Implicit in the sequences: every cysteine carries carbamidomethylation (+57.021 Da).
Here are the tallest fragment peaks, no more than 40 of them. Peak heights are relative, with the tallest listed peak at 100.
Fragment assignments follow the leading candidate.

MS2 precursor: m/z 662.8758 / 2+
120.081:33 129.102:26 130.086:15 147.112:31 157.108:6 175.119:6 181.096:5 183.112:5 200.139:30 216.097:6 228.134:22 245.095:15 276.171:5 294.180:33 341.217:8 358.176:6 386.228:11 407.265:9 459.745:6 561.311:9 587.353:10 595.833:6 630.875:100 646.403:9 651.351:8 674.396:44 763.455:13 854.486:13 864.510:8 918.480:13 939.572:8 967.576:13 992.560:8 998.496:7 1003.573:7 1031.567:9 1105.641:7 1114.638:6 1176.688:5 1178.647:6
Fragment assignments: 120.08 -> F immonium, 129.10 -> y1-18, 130.09 -> y1-17, 147.11 -> y1, 276.17 -> y2-18, 294.18 -> y2, 358.18 -> int. LPM[Oxidation], 386.23 -> b6(2+), 407.27 -> y3, 459.75 -> b7(2+), 561.31 -> b4, 587.35 -> y5-64, 630.88 -> parent-64(2+), 646.40 -> a5, 651.35 -> y5, 674.40 -> b5, 854.49 -> b7-64, 918.48 -> b7, 967.58 -> b8-64, 1003.57 -> a8, 1031.57 -> b8, 1114.64 -> b9-64
Hits:
* RQLYLPM[Oxidation]LFK, 0.99
PTMs: oxidation on M7
Precursor error: -0.2 ppm
Share of listed intensity explained: 71%
Bonds covered: 6 of 9
From protein: Exportin-1 (XPO1, O14980)
Location: 406-415
Protein's organism: Homo sapiens
Observed mass: 1323.737 Da

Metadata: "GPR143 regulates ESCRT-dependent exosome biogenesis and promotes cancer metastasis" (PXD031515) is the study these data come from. Sample origin: Homo sapiens. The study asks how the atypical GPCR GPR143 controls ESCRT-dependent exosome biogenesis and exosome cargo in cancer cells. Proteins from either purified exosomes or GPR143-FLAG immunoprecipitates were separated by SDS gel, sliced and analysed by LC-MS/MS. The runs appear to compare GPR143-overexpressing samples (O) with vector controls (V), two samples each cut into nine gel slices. Instrument used: Q Exactive.